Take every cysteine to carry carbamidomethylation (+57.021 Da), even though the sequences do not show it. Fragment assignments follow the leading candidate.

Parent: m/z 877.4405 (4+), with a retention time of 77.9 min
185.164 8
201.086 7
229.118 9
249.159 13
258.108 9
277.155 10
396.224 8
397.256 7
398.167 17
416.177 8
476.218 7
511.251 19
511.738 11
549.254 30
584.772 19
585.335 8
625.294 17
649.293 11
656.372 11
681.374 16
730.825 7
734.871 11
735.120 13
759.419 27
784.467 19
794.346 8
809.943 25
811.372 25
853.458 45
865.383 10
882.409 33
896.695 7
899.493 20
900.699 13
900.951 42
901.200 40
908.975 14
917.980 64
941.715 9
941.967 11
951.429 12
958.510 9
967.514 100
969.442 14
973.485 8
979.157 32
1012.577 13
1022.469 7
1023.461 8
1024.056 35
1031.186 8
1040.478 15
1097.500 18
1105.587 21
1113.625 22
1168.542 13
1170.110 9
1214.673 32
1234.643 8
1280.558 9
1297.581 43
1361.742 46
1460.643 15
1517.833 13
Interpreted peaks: 967.51 -> y18^2+ | 917.98 -> y17^2+ | 1361.74 -> y12 | 853.46 -> y16^2+ | 1297.58 -> b13 | 1024.06 -> y19^2+ | 882.41 -> b8 | 1214.67 -> y11 | 759.42 -> y14^2+ | 811.37 -> b7 | 809.94 -> y15^2+ | 1113.63 -> y10 | 1105.59 -> y20^2+ | 899.49 -> y8 | 511.25 -> b5 | 784.47 -> y7 | 1097.50 -> b11 | 398.17 -> b4 | 625.29 -> b6 | 681.37 -> y12^2+ | 1460.64 -> b14 | 1040.48 -> b10 | 969.44 -> b9 | 908.98 -> y17-18^2+ | 249.16 -> YI-28 internal | 1168.54 -> b12 | 1517.83 -> y14 | 1012.58 -> y9 | 951.43 -> b9-18 | 656.37 -> y6 | 865.38 -> b8-17 | 277.16 -> YI internal | 958.51 -> y18-18^2+ | 1170.11 -> y21^2+ | 258.11 -> GAE internal | 1280.56 -> b13-17 | 229.12 -> VE internal | 585.34 -> y5 | 1023.46 -> b10-17 | 794.35 -> b7-17 | 201.09 -> AE internal | 397.26 -> y3 | 1022.47 -> b10-18
Top hit: PDANINWASAGAEYIVESTGVFTTIDKASTHLK (confidence 55%); alternatively DPANINWASAGAEYIVESTGVFTTIDKASTHLK (confidence 20%); alternatively something unlisted (confidence 25%)
The order of two neighbouring residues is in doubt.
Precursor neutral mass: 3505.733 Da

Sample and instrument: Origin (species): Drosophila melanogaster. The protease here was trypsin. Instrument and fragmentation method: Orbitrap Eclipse, HCD.